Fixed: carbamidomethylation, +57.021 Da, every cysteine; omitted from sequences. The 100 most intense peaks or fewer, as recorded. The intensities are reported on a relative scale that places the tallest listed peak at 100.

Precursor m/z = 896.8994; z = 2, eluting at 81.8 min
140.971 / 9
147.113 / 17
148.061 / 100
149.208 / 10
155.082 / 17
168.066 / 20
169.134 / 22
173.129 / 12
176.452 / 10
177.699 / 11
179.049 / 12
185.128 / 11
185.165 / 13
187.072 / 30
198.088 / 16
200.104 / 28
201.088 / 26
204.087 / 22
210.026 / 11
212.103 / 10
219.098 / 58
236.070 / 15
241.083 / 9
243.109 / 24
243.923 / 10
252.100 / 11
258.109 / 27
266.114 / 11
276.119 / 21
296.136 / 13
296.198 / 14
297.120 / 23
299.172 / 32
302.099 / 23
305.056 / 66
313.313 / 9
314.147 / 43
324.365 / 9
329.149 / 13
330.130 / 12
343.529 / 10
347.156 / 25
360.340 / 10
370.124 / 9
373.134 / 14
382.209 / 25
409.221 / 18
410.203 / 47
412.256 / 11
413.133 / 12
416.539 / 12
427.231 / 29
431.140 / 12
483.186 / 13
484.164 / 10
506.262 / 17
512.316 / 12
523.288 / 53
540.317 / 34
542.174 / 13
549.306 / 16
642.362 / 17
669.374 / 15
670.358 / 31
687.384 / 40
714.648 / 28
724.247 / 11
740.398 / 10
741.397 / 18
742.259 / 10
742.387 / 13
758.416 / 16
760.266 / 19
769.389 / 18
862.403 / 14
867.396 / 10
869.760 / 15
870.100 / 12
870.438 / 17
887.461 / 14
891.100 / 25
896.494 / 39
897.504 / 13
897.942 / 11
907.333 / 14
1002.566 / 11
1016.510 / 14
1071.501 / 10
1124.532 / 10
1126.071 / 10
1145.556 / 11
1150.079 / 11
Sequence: QNALLFAEEEDGEAGAE
How sure: very high
Precursor error: +2.4 ppm
Explained intensity: 52%
Backbone bonds with an ion: 13 of 16
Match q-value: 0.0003
Protein match: Neurosecretory protein VGF (Vgf, Q0VGU4)
Position in protein: 403-419
Species: Mus musculus
Specificity: one end was not made by the enzyme
Fragment assignments:
mz,ion
148.061,y1
219.098,y2
523.288,b5-NH3
410.203,b4-NH3
314.147,b3
687.384,b6
540.317,b5
299.172,internal NAL
670.358,b6-NH3
187.072,internal GE
427.231,b4
200.104,internal AGA
258.109,y3-H2O
201.088,y2-H2O
347.156,y4
243.109,b2
302.099,internal EDG
297.120,b3-NH3
276.119,y3
741.397,b7-NH3
409.221,b4-H2O
870.438,b8-NH3
758.416,b7
669.374,b6-H2O
1016.510,b9
373.134,internal DGEA
887.461,b8
329.149,y4-H2O
296.136,b3-H2O
330.130,internal AEE
431.140,internal EEDG
1145.556,b10
412.256,internal NALL
185.128,internal AL
740.398,b7-H2O

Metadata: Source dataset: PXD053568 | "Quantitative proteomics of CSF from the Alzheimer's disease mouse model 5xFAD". Sample from Mus musculus. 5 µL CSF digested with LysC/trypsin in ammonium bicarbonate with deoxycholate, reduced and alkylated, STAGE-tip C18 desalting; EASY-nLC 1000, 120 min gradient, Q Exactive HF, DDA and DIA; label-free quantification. Sample details: material: cerebrospinal fluid. Enzyme: trypsin. The measurements used Q Exactive HF as the mass spectrometer and HCD for fragmentation.